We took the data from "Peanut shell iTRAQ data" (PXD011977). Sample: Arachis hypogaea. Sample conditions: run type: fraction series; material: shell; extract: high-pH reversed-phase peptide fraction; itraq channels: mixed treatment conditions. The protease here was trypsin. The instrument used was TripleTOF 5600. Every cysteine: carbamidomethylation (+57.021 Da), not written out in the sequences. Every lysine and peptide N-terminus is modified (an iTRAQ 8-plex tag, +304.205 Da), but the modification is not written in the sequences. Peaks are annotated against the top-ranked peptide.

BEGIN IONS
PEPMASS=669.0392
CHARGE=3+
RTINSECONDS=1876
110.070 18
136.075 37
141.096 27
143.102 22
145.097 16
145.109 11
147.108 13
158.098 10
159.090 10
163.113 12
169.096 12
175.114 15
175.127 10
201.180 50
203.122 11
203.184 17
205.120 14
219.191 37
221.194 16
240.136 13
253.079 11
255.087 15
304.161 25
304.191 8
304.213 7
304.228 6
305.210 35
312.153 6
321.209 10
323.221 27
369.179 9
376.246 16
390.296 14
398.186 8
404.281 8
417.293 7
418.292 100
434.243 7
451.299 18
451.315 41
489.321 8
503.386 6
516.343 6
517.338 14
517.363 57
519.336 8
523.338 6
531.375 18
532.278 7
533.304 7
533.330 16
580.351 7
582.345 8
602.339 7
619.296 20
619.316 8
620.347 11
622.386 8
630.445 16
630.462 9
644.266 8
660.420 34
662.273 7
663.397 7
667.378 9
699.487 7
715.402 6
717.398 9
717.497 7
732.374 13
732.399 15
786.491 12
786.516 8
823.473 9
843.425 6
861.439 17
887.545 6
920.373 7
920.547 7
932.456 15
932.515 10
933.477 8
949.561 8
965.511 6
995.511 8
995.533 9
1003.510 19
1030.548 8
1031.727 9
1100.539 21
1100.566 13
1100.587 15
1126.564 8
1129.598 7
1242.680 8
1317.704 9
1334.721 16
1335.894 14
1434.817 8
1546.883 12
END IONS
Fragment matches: [(304.161, "y2"), (532.278, "y4"), (619.296, "y5"), (732.399, "y6"), (861.439, "y7"), (932.456, "y8"), (1003.510, "y9"), (1100.566, "y10"), (418.292, "b1"), (517.363, "b2"), (630.445, "b3"), (843.425, "y7-H2O"), (786.491, "b5-H2O"), (887.545, "b6-H2O"), (390.296, "a1"), (240.136, "int(PAA)"), (369.179, "int(PAAE)"), (305.210, "intact tag")]
Leading candidate: LVLSSTPAAELSVEER - 99%
Modifications: only the fixed ones
Molecular formula: C80[13C]7H149N22[15N]O30
Precursor mass error: -4.4 ppm
Intensity explained: 28%
Bond coverage: 11 of 15
Protein's organism: Arachis hypogaea
Precursor neutral mass: 2004.096 Da
Residues whose order the peaks leave open: S4-T6, V13-E14, E15-R16